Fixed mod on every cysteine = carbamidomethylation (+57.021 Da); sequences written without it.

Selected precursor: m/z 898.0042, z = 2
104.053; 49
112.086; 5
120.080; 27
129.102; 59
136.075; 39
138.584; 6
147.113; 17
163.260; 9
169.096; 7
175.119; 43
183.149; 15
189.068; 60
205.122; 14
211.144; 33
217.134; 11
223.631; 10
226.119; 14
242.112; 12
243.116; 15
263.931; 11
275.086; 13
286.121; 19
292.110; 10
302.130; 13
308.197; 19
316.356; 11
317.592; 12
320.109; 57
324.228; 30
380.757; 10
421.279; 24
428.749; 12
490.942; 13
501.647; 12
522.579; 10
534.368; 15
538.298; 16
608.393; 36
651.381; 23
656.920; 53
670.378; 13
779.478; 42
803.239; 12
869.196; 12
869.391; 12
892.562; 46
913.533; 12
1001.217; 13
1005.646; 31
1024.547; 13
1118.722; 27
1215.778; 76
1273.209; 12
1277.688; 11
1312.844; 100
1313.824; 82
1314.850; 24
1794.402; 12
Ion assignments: 175.119 = y1 +R, 538.298 = y4 +YLS, 651.381 = y5 +I, 779.478 = y6 +K, 892.562 = y7 +L, 1005.646 = y8 +L, 1118.722 = y9 +L, 1215.778 = y10 +P, 608.393 = y10^2, 1312.844 = y11 +P, 656.920 = y11^2, 189.068 = b2 +MG, 320.109 = b3 +M, 183.149 = internal-PL-28, 211.144 = internal-PL, 308.197 = internal-PPL, 324.228 = internal-PLL, 421.279 = internal-PPLL, 534.368 = internal-PPLLL, 104.053 = immonium M, 112.086 = immonium R-17, 136.075 = immonium Y
Putative peptide: MGMYPPLLLKIYLSR
P(correct): 99%
Competing matches: none found
Precursor error: +0.1 ppm | Explained intensity: 59% | Backbone bonds with an ion: 11 of 14 | Stretches of unproven order: M1-G2, Y12-S14

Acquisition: Acquired with HCD fragmentation. The sample consists of synthetic peptides.